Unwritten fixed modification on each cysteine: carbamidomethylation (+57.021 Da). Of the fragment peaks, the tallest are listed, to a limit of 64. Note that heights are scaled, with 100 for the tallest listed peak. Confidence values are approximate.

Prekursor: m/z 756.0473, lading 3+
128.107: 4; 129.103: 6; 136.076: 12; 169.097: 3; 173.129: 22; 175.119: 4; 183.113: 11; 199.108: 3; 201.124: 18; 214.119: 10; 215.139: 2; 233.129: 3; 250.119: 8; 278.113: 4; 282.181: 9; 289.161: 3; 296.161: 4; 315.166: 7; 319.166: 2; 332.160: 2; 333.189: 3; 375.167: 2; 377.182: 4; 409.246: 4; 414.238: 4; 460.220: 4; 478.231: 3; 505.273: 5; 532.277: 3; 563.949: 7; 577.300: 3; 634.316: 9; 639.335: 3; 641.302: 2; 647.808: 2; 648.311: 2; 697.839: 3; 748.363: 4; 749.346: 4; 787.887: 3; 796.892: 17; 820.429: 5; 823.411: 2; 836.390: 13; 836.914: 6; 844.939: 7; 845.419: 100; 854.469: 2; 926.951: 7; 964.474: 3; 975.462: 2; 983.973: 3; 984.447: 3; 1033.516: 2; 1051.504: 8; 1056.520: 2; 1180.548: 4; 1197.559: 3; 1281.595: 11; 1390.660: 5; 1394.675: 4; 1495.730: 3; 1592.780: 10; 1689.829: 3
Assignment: VTVNYPPTITESKSN(+0.98)EATTGR 99%
Molecular formula: C96H156N26O37; Calculated mass: 2265.1125 Da; Precursor error: +3.4 ppm; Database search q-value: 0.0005; Protein: Limbic system-associated membrane protein (LSAMP, Q13449); Organism: Homo sapiens; Residues the ladder does not order: V1-T2, K13-S14, A17-T18, T19-G20
Peak annotations: immonium Y at 136.076, a2 at 173.129, y1 at 175.119, b2-H2O at 183.113, int PT at 199.108, b2 at 201.124, int VN at 214.119, int TI at 215.139, int NY-CO at 250.119, int NY at 278.113, b3-H2O at 282.181, int PPT at 296.161, int TVN at 315.166, y3 at 333.189, int NYP at 375.167, int VNY at 377.182, int PPTI at 409.246, b4 at 414.238, int TVNY at 478.231, y5 at 505.273, b5 at 577.300, y6 at 634.316, int PPTITE at 639.335, y12(2+) at 641.302, y13(2+) at 697.839, y14(2+) at 748.363, y7 at 749.346, y15-H2O(2+) at 787.887, y15(2+) at 796.892, y16-NH3(2+) at 836.914, y16(2+) at 845.419, y17(2+) at 926.951, y9 at 964.474, y18-NH3(2+) at 975.462, y18(2+) at 983.973, y19(2+) at 1033.516, y10 at 1051.504, y11 at 1180.548, y12 at 1281.595, y13 at 1394.675, y14 at 1495.730, y15 at 1592.780, y16 at 1689.829

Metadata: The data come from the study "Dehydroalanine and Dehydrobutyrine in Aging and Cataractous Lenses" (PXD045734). The sample was prepared from Homo sapiens. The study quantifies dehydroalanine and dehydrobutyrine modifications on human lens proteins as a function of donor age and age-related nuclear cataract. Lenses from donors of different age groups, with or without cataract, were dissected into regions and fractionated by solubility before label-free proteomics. Sample conditions: material: lens fiber cells; extract: urea-insoluble fraction. Enzymatic digestion was performed using trypsin. The measurements used Q Exactive as the mass spectrometer and HCD for fragmentation.